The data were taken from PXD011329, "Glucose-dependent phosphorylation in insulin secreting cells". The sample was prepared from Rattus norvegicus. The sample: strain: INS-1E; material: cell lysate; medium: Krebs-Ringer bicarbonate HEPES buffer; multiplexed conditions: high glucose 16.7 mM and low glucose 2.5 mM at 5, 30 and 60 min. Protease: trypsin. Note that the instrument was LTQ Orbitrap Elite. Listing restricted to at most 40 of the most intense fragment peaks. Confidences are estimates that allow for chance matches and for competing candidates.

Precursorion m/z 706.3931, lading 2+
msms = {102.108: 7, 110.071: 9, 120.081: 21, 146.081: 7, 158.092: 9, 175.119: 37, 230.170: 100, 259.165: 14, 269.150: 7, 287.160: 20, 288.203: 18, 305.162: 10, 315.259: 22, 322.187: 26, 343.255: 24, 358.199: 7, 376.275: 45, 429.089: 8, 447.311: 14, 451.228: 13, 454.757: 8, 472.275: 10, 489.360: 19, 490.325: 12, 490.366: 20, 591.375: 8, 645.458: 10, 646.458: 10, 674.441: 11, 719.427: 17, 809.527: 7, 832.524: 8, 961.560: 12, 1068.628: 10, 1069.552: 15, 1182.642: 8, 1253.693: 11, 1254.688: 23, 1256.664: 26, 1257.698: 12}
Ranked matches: {"(+229.16)-IFTQLEEFR": 0.99}
Chemical formula: C63[13C]4H103N14[15N]O18
Monoisotopic mass: 1410.7710 Da
From protein: RNA helicase aquarius (Aqr, A6HP79)
Observed mass: 1410.772 Da
Order not fixed by the main ion series: none
Peak labels: imm(F) 120.08 | y1-NH3+ 158.09 | y1+ 175.12 | intact tag 230.17 | y2-NH3+ 305.16 | a1+ 315.26 | y2+ 322.19 | b1+ 343.26 | y3+ 451.23 | b2+ 490.33 | b3+ 591.38 | b4+ 719.43 | b5+ 832.52 | b6+ 961.56 | y8+ 1069.55